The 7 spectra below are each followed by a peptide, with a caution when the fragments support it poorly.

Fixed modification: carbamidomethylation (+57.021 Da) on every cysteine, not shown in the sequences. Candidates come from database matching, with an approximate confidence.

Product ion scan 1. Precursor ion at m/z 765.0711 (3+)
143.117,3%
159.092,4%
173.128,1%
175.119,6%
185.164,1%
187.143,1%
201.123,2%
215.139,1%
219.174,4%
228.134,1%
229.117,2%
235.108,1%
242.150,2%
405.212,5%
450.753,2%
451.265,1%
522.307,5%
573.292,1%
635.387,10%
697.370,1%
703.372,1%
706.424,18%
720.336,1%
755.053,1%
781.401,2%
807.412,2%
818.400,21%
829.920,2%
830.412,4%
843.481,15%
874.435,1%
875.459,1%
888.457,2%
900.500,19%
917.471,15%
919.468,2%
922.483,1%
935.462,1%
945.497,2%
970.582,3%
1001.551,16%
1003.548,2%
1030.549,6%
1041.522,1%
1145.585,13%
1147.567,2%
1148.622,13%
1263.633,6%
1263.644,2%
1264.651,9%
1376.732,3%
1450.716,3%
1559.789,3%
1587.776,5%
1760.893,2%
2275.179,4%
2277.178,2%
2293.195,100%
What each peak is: y1 (175.119) | internal DL-CO (201.123) | internal DL (229.117) | b3 (405.212) | y8^2 (450.753) | y3 (451.265) | y4 (522.307) | b10^2 (573.292) | y5 (635.387) | b6 (703.372) | y6 (706.424) | b7 (818.400) | b15^2 (829.920) | y7 (843.481) | y16^2 (888.457) | y8 (900.500) | b8 (917.471) | y9 (1001.551) | b9 (1030.549) | b10 (1145.585) | y10 (1148.622) | y11 (1263.644) | y12 (1376.732) | b13 (1450.716) | a14 (1559.789) | b14 (1587.776) | precursor (2293.195)
Sequence: K[Methyl]FDLGQDVIDFTGHALALYR, 0.90
Share of listed intensity explained: 81% | Bond coverage: 15 of 19 | Neutral mass: 2292.191 Da | Stretches of unproven order: K1-D3, G5-Q6, L18-Y19

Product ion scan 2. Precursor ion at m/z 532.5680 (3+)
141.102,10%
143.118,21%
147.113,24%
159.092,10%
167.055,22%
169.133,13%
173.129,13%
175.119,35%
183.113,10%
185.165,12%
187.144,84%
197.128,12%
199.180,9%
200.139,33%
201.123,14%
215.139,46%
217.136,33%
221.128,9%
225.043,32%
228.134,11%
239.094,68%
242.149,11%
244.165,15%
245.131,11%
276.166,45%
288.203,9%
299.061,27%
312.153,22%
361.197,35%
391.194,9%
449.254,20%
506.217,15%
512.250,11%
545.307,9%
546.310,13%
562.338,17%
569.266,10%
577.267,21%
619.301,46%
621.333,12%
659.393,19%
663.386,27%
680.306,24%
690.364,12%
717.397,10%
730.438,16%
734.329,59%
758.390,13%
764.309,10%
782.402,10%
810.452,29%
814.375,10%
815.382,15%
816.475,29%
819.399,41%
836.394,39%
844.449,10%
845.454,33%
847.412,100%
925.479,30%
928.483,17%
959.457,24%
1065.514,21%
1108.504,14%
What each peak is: y1 (147.113) | y3 (449.254) | y4-NH3 (545.307) | y4 (562.338) | y5 (663.386) | y6 (810.452) | y7 (925.479)
Sequence: M[Oxidation]ESCFDFTLCK[Methyl]K, 0.35 / anything else, 0.65
Neutral mass: 1594.682 Da

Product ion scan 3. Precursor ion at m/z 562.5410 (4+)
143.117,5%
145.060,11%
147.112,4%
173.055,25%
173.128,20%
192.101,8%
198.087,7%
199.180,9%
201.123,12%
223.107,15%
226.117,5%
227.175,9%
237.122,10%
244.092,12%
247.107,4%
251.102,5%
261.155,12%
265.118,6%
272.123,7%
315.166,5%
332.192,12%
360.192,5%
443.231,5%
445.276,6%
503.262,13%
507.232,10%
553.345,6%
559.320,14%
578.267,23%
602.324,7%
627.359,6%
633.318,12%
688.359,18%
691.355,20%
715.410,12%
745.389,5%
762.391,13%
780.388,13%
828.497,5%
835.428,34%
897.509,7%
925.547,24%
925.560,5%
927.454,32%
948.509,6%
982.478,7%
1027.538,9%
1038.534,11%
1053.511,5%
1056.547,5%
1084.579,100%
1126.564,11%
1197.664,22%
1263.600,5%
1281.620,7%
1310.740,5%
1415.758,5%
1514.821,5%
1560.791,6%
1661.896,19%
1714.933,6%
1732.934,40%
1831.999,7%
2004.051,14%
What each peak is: a2 (145.060) | y1 (147.112) | b2 (173.055) | b3 (244.092) | y2 (261.155) | internal GDV (272.123) | y3-NH3 (315.166) | y3 (332.192) | y4 (445.276) | y5 (559.320) | y6 (688.359) | b15^2 (780.388) | y7 (835.428) | y8 (948.509) | b13-H2O (1281.620) | y12 (1415.758) | y13 (1514.821) | y14 (1661.896) | y15-H2O (1714.933) | y15 (1732.934) | y16 (1831.999) | y18 (2004.051)
Sequence: DGAGDVAFVK[Methyl]HSTIFENLANK, 0.80 / anything else, 0.20
Neutral mass: 2246.135 Da

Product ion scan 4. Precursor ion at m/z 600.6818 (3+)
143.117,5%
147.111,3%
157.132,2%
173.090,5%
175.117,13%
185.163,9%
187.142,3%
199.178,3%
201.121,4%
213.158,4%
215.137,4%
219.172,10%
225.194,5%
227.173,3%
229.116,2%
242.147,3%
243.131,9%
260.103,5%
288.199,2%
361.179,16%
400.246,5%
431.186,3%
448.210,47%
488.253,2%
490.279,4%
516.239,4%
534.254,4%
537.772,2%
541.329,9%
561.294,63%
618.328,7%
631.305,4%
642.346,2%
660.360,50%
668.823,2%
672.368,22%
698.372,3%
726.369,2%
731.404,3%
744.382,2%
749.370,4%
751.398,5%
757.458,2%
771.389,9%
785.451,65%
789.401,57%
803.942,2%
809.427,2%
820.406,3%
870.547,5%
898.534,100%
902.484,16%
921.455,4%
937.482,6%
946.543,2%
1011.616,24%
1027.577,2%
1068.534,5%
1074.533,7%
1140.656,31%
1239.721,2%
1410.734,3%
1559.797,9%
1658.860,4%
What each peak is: none
Sequence: none found
Neutral mass: 1799.024 Da

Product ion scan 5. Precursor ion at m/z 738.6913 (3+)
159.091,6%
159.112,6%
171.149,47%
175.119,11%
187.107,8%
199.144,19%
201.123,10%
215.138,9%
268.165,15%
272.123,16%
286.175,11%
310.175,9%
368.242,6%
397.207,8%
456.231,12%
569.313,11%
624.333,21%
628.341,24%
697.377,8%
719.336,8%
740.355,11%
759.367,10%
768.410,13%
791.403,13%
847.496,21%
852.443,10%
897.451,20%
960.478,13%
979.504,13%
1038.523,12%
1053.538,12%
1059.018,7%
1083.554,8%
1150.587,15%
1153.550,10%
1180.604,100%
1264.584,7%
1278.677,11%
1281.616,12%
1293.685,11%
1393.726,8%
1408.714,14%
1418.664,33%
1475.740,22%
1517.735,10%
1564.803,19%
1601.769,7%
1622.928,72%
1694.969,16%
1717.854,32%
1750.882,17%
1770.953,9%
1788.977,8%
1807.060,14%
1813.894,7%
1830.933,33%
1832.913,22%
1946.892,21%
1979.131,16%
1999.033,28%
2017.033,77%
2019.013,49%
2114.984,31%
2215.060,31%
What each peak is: none
Sequence: unidentified
Neutral mass: 2213.052 Da

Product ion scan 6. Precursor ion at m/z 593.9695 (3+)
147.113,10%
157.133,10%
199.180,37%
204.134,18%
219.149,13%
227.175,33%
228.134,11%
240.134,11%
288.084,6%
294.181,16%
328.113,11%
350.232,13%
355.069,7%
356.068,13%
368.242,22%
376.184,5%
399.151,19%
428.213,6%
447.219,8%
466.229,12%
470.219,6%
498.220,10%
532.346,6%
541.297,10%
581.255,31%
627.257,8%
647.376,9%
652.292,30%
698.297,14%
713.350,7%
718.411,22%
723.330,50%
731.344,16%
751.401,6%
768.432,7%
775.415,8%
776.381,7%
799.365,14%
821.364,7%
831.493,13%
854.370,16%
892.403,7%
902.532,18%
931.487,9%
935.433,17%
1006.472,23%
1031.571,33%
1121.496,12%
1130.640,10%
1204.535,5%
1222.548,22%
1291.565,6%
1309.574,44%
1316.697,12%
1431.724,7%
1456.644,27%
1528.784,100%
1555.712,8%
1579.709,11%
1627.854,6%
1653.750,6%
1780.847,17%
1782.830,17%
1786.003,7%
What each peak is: y1 (147.113) | y2 (204.134) | b4-H2O (470.219) | y7 (775.415) | b7 (821.364) | b8 (892.403)
Sequence: SK[Methyl]EEAFDAICQLVAGK, 0.25 / SKEE[Methyl]AFDAICQLVAGK, 0.05 / SKE[Methyl]EAFDAICQLVAGK, 0.05 / anything else, 0.65
The peaks do not settle the modification site.
Neutral mass: 1778.887 Da

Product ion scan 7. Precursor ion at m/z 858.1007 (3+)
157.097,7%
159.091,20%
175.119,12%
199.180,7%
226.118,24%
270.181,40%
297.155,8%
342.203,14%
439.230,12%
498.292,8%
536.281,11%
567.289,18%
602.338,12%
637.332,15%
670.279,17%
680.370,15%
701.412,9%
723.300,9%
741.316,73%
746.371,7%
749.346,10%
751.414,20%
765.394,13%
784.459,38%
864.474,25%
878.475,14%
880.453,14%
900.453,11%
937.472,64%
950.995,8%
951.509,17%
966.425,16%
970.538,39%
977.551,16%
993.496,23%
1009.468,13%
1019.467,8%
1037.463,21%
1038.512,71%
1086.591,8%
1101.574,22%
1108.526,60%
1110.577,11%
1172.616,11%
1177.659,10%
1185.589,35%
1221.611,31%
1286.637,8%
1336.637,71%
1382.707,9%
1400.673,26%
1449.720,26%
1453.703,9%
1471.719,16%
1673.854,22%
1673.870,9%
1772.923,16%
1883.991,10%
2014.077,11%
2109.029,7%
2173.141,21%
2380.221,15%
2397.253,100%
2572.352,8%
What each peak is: W immonium (159.091) | y1 (175.119) | y3 (439.230) | y4 (567.289) | y5 (680.370) | y6 (751.414) | b7 (784.459) | y7 (880.453) | y8 (937.472) | b8 (970.538) | y9 (1038.512) | b9 (1101.574) | b10 (1172.616) | y10 (1185.589) | y13 (1400.673) | y14-H2O (1453.703) | y14 (1471.719)
Sequence: EAIK[Methyl]SLQWMAGGTFTGEALQYTR, 0.70 / E[Methyl]AIKSLQWMAGGTFTGEALQYTR, 0.15 / anything else, 0.15
The peaks do not settle the modification site.
Organism: Homo sapiens | Neutral mass: 2571.280 Da

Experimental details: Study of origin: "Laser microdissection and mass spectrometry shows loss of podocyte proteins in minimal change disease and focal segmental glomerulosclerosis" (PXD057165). Organism of origin: Homo sapiens. Sample details: material: kidney glomeruli (laser-microdissected, FFPE biopsy); clinical group: membranous nephropathy. Cleavage enzyme: trypsin. Which instrument? Q Exactive.